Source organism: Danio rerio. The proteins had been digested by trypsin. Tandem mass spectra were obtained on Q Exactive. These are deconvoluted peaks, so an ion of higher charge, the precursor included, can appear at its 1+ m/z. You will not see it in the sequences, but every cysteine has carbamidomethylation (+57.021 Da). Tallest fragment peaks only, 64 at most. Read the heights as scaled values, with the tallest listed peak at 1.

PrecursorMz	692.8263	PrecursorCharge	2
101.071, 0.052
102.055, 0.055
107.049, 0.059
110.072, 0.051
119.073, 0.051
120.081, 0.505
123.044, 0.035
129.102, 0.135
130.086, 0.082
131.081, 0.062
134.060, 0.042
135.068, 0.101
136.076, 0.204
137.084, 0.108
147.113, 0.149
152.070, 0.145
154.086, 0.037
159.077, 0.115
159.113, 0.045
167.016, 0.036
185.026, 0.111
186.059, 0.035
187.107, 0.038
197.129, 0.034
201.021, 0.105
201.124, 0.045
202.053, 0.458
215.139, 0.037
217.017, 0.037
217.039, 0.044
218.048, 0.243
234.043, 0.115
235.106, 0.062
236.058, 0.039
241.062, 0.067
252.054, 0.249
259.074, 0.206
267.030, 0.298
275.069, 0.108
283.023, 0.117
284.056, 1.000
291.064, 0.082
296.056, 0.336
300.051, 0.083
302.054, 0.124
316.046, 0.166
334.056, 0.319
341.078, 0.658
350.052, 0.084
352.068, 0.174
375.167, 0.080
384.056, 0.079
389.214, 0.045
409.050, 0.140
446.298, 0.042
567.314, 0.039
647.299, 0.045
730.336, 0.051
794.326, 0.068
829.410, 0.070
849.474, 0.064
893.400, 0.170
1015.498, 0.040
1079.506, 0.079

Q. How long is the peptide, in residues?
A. 12 residues long.

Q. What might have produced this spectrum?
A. SAFSVVM(ox)EENQK
Assignment confidence: 99%

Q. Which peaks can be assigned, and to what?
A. imm F = 120.081 | y7 = 893.400 | y1 = 147.113 | y1-H2O = 129.102 | b2 = 159.077 | y1-NH3 = 130.086 | b4-H2O = 375.167 | y9 = 1079.506 | y7-CH4SO = 829.410 | y6 = 794.326 | a2 = 131.081 | imm E = 102.055 | imm Q = 101.071 | y6-CH4SO = 730.336 | y3 = 389.214 | y5 = 647.299 | y9-CH4SO = 1015.498

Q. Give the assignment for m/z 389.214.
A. The peak at m/z 389.214 belongs to y3, i.e. the last 3 residues (NQK), charge 1+.

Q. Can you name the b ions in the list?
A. b2.